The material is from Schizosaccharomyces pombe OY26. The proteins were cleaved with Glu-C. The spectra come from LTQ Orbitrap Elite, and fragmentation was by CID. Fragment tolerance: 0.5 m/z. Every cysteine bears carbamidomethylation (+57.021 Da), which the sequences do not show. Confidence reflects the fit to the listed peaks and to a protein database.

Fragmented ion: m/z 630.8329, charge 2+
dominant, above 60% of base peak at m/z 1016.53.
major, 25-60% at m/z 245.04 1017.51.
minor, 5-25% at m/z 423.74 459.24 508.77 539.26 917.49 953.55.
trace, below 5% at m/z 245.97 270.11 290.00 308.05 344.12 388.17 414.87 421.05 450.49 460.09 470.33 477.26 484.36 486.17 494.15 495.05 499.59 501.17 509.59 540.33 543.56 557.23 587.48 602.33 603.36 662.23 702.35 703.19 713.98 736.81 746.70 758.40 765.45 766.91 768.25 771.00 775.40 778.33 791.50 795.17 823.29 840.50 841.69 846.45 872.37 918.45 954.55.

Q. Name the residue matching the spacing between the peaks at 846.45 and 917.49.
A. Peak-to-peak difference 71.04; matches alanine (A), residue mass 71.04.

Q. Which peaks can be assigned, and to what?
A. 245.04 [y2]; 344.12 [y3]; 423.74 [b8^2+]; 459.24 [b4-17]; 460.09 [b4-17 13C]; 508.77 [b10^2+]; 775.40 [b7]; 846.45 [b8]; 917.49 [b9]; 918.45 [b9 13C]; 1016.53 [b10]; 1017.51 [b10 13C]

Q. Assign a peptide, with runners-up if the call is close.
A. RFTAADLAAVPE
Conf.: 99%
Alternatives: none